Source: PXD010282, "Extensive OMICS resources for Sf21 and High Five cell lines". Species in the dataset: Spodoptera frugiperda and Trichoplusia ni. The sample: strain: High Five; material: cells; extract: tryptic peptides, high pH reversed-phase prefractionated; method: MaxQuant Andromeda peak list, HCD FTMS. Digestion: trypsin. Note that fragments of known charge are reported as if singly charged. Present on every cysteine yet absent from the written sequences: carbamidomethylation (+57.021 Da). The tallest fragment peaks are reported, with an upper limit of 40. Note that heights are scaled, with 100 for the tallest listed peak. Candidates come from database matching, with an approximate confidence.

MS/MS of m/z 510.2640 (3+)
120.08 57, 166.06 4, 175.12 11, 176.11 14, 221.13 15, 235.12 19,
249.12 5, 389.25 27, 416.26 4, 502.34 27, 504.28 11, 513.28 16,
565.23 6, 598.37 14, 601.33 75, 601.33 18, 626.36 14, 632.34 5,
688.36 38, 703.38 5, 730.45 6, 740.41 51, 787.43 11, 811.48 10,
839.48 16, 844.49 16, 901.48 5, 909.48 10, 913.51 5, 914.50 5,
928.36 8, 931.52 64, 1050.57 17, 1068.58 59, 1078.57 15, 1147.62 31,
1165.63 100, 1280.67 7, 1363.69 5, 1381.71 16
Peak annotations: y10 = 1165.63; y8 = 931.52; y9 = 1068.58; imm. F = 120.08; y10-H2O = 1147.62; y3 = 389.25; y4 = 502.34; internal PH = 235.12; y9-H2O = 1050.57; y12 = 1381.71; y7 = 844.49; a2 = 221.13; y1 = 175.12; y11 = 1280.67; y6 = 730.45; y8-H2O = 913.51; b2 = 249.12; y12-H2O = 1363.69; y8-NH3 = 914.50
Leading candidate: FTDPHSNEVLTIR (99%)
Modified residues: none
Formula: C67H105N19O22
Monoisotopic mass: 1527.7682 Da
Mass error: +1.3 ppm
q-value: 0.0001
From protein: Uncharacterized protein LOC113494126 isoform X1 (LOC113494126, A0A7E5VIJ3)
Residues: 5140-5152
Protein's organism: Trichoplusia ni
Observed mass: 1527.770 Da
Order not fixed by the main ion series: E8-V9, T11-I12